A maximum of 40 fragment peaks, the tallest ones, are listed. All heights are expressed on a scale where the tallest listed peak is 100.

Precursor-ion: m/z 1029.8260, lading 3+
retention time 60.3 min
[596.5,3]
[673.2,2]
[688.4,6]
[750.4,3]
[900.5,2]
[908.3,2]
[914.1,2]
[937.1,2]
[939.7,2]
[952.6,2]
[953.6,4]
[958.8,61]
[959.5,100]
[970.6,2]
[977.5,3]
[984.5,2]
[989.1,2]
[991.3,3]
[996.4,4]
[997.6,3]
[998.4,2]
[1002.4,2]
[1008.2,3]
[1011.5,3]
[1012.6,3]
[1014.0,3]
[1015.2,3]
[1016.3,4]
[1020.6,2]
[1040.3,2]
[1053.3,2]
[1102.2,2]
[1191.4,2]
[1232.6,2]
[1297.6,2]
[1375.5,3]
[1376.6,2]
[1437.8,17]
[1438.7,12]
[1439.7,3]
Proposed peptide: VLPGQQYVYVLHANEPSPGEGDSNC[+57.0215]VTR with an M+1 precursor (0.45); or VLPGQQYVYVLHAN[+0.9840]EPSPGEGDSNC[+57.0215]VTR (0.30); or VLPGQQ[+0.9840]YVYVLHANEPSPGEGDSNC[+57.0215]VTR (0.05); or VLPGQ[+0.9840]QYVYVLHANEPSPGEGDSNC[+57.0215]VTR (0.05)
Peak labels for the leading candidate: 958.8 = y26(3+); 1437.8 = y26(2+); 688.4 = y13(2+); 1375.5 = y13; 596.5 = y11(2+); 970.6 = y18(2+); 1376.6 = y13 isotope

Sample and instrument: The sample was prepared from Mus musculus. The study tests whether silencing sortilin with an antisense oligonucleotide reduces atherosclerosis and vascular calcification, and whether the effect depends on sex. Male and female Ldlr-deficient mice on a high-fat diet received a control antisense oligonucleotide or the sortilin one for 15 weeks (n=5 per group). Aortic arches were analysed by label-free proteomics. Conditions of this sample: material: aortic arch; genotype: Ldlr knockout; medium: high-fat diet; time: 15 weeks of treatment; treatment: control antisense oligonucleotide (ASO-CT). The proteins were cleaved with trypsin. The instrument in this experiment was Orbitrap Fusion Lumos; ions were fragmented by CID. The fragment scans are low resolution (about ±0.5 m/z).